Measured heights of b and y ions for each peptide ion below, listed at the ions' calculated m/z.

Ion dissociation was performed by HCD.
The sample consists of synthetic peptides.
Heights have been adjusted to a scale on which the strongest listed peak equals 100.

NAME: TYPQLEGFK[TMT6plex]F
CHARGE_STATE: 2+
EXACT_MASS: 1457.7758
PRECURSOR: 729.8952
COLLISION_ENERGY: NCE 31
Product m/z	RelativeIntensity	label
166.086	3	y1
265.118	6	b2
490.230	2	b4
523.344	25	y2
549.313	2	y7^2+
597.840	87	y8^2+
670.413	15	y3
679.371	2	y9^2+
727.434	79	y4
856.477	79	y5
969.561	100	y6
1097.619	13	y7
1194.672	39	y8

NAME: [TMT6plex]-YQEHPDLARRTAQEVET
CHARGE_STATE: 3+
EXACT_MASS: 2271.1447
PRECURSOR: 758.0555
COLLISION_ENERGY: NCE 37
Product m/z	RelativeIntensity	label
120.066	9	y1
249.108	4	y2
393.234	15	b1
394.200	17	b4^2+
500.240	18	b6^2+
521.292	22	b2
556.782	4	b7^2+
580.805	3	y10^2+
592.301	2	b8^2+
637.347	100	y11^2+
650.335	71	b3
670.351	8	b9^2+
694.860	4	y12^2+
743.386	29	y13^2+
748.402	4	b10^2+
787.394	40	b4
811.916	29	y14^2+
834.444	3	b12^2+
876.437	8	y15^2+
884.446	5	b5
933.464	8	y8
940.466	17	y16^2+
962.995	4	b14^2+
999.473	38	b6
1273.686	3	y11

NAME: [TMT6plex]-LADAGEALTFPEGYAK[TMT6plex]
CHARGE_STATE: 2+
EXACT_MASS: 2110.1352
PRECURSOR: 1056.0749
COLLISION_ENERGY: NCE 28
Product m/z	RelativeIntensity	label
343.254	26	b1
376.276	33	y1
414.291	20	b2
447.313	23	y2
529.318	88	b3
600.355	21	b4
610.376	7	y3
657.377	9	b5
667.398	33	y4
786.419	35	b6
796.440	3	y5
857.457	31	b7
893.493	100	y6
970.541	40	b8
1040.561	35	y7
1071.588	33	b9
1141.609	34	y8
1218.657	34	b10
1254.693	16	y9
1325.730	17	y10
1444.752	6	b12
1454.773	3	y11
1501.774	1	b13
1511.794	8	y12
1582.831	18	y13
1664.837	3	b14
1697.858	3	y14
1735.874	3	b15
1768.896	3	y15

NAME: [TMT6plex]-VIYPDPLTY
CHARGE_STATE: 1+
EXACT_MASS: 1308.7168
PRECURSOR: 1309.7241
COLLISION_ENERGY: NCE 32
Product m/z	RelativeIntensity	label
283.129	4	y2
329.239	58	b1
442.323	99	b2
493.266	17	y4
605.386	100	b3
608.293	1	y5
702.439	2	b4
705.345	12	y6
817.466	92	b5
868.409	9	y7
914.518	2	b6
981.493	1	y8
1027.603	7	b7
1128.650	3	b8

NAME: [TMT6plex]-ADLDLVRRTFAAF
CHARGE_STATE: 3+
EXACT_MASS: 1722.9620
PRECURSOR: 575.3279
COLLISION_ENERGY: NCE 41
Product m/z	RelativeIntensity	label
166.086	78	y1
237.123	25	y2
301.207	11	b1
416.234	75	b2
434.743	2	y7^2+
484.277	2	y8^2+
506.803	3	b7^2+
529.318	18	b3
540.819	62	y9^2+
584.854	1	b8^2+
598.333	2	y10^2+
644.345	100	b4
654.875	18	y11^2+
708.912	2	b10^2+
712.378	12	y6
757.429	17	b5
856.498	4	b6

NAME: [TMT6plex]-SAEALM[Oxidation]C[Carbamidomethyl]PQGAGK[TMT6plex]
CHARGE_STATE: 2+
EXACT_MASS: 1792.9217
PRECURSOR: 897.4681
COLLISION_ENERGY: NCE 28
Product m/z	RelativeIntensity	label
317.202	24	b1
376.276	21	y1
388.239	24	b2
393.737	3	y6^2+
433.297	57	y2
473.753	2	y7^2+
504.334	16	y3
517.282	64	b3
547.270	1	y8^2+
561.356	42	y4
588.319	54	b4
639.331	2	y10^2+
689.414	5	y5
701.403	54	b5
739.371	3	y12^2+
786.467	100	y6
848.439	33	b6
946.498	41	y7
1008.469	25	b7
1093.533	15	y8
1206.617	8	y9
1233.581	7	b9
1277.654	10	y10
1290.602	2	b10
1361.639	7	b11
1406.697	3	y11
1418.661	3	b12
1477.734	3	y12